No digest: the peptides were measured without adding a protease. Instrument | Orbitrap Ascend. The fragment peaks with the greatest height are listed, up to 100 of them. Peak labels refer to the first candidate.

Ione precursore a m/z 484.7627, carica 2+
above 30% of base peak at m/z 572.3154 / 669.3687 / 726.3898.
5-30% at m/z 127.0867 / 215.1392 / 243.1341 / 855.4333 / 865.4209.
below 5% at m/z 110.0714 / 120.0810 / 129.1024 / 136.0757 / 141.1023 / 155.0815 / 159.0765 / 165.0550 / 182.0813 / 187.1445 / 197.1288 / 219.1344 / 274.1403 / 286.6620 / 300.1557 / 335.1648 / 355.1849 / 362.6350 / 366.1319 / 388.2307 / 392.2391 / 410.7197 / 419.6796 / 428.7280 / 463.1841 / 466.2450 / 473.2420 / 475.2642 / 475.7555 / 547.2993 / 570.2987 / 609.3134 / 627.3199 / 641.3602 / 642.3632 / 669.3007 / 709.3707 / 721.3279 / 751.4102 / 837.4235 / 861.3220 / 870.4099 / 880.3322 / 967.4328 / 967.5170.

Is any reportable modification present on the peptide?
No, none to report.

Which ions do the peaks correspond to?
388.23 -> y3+, 475.26 -> y4+, 572.32 -> y5+, 286.66 -> y5++, 669.37 -> y6+, 726.39 -> y7+, 855.43 -> y8+, 243.13 -> b2+, 300.16 -> b3+, 709.37 -> y7-NH3+, 355.18 -> y7-NH3++, 837.42 -> y8-H2O+, 215.14 -> a2+, 475.76 -> precursor-H2O++, 127.09 -> internal GP-CO, 155.08 -> internal GP

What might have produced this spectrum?
LEGPPSRNV
ID confidence: high, 99%

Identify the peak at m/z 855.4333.
m/z 855.4333 is assigned as y8+, that is, the last 8 residues (EGPPSRNV), charge 1+.

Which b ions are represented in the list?
b2 and b3.